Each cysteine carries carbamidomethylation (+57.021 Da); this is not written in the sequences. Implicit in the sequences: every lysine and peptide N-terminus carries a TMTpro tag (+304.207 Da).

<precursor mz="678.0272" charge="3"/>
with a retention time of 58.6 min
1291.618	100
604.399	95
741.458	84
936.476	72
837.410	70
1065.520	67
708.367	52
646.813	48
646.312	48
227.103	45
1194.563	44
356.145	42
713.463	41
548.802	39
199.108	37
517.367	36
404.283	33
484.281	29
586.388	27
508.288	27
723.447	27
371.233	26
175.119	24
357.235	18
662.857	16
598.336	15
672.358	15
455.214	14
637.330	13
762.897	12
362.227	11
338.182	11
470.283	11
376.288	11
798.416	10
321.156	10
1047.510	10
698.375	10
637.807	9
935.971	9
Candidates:
* VLSHPEEVEAEAVYR: 99%
PTMs: only the fixed ones
Formula: C84[13C]7H143N21[15N]2O29
Calculated mass: 2031.0598 Da
Precursor error: +0.0 ppm
Share of listed intensity explained: 96%
Source protein: Dihydropyrimidinase-related protein 4 (Dpysl4, O35098)
Residues: 224-238
Species: Mus musculus
Termini: one end was not made by the enzyme
Residues the ladder does not order: none
Peak identities: y1 = 175.119; internal PE-CO = 199.108; internal PE = 227.103; y2-NH3 = 321.156; y2 = 338.182; internal PEE = 356.145; b4-H2O^2+ = 362.227; b4^2+ = 371.233; a1 = 376.288; b1 = 404.283; internal PEEV = 455.214; b6^2+ = 484.281; y4 = 508.288; b2 = 517.367; b7^2+ = 548.802; b3-H2O = 586.388; b8^2+ = 598.336; b3 = 604.399; y5 = 637.330; y11^2+ = 646.312; y11^2+ iso1 = 646.813; b9^2+ = 662.857; precursor-NH3^3+ = 672.358; b10^2+ = 698.375; y6 = 708.367; a4 = 713.463; b4-H2O = 723.447; b4 = 741.458; b11^2+ = 762.897; b12^2+ = 798.416; y7 = 837.410; y8 = 936.476; y9-H2O = 1047.510; y9 = 1065.520; y10 = 1194.563; y11 = 1291.618

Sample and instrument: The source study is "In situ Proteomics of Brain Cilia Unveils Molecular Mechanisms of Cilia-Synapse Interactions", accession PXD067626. The sample originates from Mus musculus. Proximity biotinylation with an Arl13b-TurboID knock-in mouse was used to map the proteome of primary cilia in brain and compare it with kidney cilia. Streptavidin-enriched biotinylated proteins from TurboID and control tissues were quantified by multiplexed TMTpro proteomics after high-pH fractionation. The sample: extract: streptavidin-enriched biotinylated proteins; fraction: fraction 3. Peptides were generated by digestion with trypsin. Fragmentation technique: HCD.